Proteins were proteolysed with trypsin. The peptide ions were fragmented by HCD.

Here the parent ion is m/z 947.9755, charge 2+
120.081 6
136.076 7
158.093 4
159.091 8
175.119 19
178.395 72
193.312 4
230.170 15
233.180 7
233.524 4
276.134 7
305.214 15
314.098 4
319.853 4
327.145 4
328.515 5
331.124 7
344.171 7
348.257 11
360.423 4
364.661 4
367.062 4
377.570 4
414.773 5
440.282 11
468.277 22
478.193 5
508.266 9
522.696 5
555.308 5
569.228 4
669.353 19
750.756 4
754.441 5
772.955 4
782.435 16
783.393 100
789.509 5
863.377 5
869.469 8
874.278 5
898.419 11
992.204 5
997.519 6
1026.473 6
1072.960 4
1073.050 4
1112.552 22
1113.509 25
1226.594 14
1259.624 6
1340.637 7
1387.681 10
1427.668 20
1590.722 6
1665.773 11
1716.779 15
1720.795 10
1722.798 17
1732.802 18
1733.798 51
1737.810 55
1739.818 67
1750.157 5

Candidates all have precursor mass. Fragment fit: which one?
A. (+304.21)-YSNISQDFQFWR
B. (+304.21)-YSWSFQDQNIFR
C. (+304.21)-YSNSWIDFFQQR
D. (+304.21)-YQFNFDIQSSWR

The answer is A. Ion types: b and y; matched: 18 for A, 6 for B, 8 for C and 4 for D.

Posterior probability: 0.99
Peaks accounted for:
- 783.393: y5
- 1113.509: y8
- 1112.552: b7
- 468.277: b1
- 1427.668: y11
- 175.119: y1
- 669.353: b3
- 782.435: b4
- 305.214: cleaved tag
- 1226.594: y9
- 898.419: y6
- 440.282: a1
- 1387.681: b9
- 508.266: y3
- 159.091: imm. W
- 869.469: b5
- 331.124: int SQD
- 276.134: int FQ
- 1340.637: y10
- 136.076: imm. Y
- 344.171: y2-NH3
- 120.081: imm. F
- 997.519: b6
- 1026.473: y7
- 1259.624: b8
- 478.193: int SQDF
- 555.308: b2
- 754.441: a4
- 158.093: y1-NH3